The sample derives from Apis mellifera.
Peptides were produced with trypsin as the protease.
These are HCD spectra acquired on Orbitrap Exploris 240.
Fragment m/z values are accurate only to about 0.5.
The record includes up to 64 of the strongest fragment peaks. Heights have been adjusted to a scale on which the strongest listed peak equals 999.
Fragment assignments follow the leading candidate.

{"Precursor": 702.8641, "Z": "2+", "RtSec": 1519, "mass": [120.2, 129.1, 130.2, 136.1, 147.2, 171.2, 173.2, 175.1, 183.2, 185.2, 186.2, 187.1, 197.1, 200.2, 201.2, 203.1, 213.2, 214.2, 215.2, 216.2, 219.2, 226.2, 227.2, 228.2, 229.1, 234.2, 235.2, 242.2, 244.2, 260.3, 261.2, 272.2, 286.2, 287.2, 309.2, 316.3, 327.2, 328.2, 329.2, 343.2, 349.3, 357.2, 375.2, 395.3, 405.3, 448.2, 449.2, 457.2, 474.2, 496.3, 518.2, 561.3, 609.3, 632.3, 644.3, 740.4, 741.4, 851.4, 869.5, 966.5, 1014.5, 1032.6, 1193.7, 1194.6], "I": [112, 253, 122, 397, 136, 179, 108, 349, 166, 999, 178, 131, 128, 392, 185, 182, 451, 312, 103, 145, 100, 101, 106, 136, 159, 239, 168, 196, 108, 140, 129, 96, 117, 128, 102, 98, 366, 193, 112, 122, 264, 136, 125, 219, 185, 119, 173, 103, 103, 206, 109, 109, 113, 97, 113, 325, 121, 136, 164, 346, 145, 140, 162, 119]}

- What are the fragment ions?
  147.2: y1
234.2: y2
349.3: y3
448.2: y4
561.3: y5
213.2: b2
327.2: b3
129.1: y1-H2O
216.2: y2-H2O
309.2: b3-H2O
185.2: a2

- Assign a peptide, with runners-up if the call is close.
  IVNIDSSDIVDSK (99%)